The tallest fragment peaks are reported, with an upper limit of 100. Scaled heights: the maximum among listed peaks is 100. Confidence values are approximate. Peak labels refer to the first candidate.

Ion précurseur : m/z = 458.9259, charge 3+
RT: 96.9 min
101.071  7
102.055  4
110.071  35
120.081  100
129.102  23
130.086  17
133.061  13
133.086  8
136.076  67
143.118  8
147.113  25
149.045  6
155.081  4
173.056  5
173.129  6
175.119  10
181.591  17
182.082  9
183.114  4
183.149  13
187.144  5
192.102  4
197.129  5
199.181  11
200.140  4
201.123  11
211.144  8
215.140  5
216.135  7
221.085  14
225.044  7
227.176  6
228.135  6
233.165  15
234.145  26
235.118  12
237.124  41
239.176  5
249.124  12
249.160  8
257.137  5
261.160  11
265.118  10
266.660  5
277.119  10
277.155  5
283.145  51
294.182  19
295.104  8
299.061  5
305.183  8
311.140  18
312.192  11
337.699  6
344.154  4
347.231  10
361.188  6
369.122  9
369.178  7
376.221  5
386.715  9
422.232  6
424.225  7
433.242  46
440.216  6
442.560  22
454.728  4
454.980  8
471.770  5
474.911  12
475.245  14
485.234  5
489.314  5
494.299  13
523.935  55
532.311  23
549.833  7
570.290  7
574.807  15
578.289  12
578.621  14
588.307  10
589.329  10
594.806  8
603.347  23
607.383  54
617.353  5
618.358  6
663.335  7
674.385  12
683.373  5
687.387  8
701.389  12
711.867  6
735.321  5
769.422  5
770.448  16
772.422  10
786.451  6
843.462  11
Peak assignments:
| m/z | ion |
|---|---|
| 120.081 | imm. F |
| 433.242 | y5 |
| 234.145 | y2 |
| 147.113 | y1 |
| 532.311 | y6 |
| 603.347 | y7 |
| 129.102 | y1-18 |
| 294.182 | PLT-18 internal |
| 130.086 | y1-17 |
| 770.448 | y9-17 |
| 701.389 | b6 |
| 674.385 | y8 |
| 249.124 | a2 |
| 843.462 | b8 |
| 312.192 | PLT internal |
| 588.307 | b5 |
| 277.119 | b2 |
| 772.422 | b7 |
| 305.183 | y3 |
| 570.290 | b5-18 |
| 216.135 | y2-18 |
| 549.833 | y12^2+ |
| 228.135 | AVG internal |
| 337.699 | y8^2+ |
| 376.221 | y4 |
| 683.373 | b6-18 |
| 266.660 | y6^2+ |
| 102.055 | imm. E |
Possible identities:
* FEPLTLAAVGAASK (confidence 99%)
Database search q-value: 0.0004
Organism: Homo sapiens
Specificity: one end was not made by the enzyme
Order not fixed by the main ion series: F1-E2, P3-T5

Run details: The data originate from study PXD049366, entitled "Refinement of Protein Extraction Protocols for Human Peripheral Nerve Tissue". Derived from Homo sapiens. Sample conditions: material: sural nerve tissue, fresh frozen; extract: RIPA buffer then 8 M urea, Bullet Blender; dose: 10000 µg tissue. Digestion was done with trypsin. The peptide ions were fragmented by HCD; the mass spectrometer was Orbitrap Eclipse.